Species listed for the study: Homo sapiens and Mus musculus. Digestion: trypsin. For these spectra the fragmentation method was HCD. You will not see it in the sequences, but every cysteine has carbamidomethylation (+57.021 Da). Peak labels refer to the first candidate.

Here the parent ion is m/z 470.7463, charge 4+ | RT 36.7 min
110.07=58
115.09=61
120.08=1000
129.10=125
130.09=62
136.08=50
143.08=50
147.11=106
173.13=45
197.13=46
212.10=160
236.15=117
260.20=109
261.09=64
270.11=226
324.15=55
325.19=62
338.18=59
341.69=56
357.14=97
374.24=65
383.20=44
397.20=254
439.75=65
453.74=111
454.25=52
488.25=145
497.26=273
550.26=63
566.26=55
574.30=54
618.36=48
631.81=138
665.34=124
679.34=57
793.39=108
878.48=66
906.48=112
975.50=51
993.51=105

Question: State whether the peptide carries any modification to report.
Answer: No, none.

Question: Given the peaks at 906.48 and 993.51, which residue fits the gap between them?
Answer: The gap is 87.03, which matches serine (S), residue mass 87.03.

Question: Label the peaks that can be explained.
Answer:
120.08 → imm(F)
497.26 → b8++
397.20 → b6++
270.11 → internal PGD
212.10 → internal PN
488.25 → b8-H2O++
631.81 → b11++
129.10 → y1-H2O
665.34 → b5
236.15 → y4++
906.48 → b7
453.74 → b7++
260.20 → y2
793.39 → b6
147.11 → y1
993.51 → b8
357.14 → internal SPGD
878.48 → a7
374.24 → y3
130.09 → y1-NH3
325.19 → internal PNL
110.07 → imm(H)
574.30 → b10++
975.50 → b8-H2O
618.36 → y5
383.20 → b10+++

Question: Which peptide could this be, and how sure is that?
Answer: IEREHQISPGDFPNLK
Conf.: high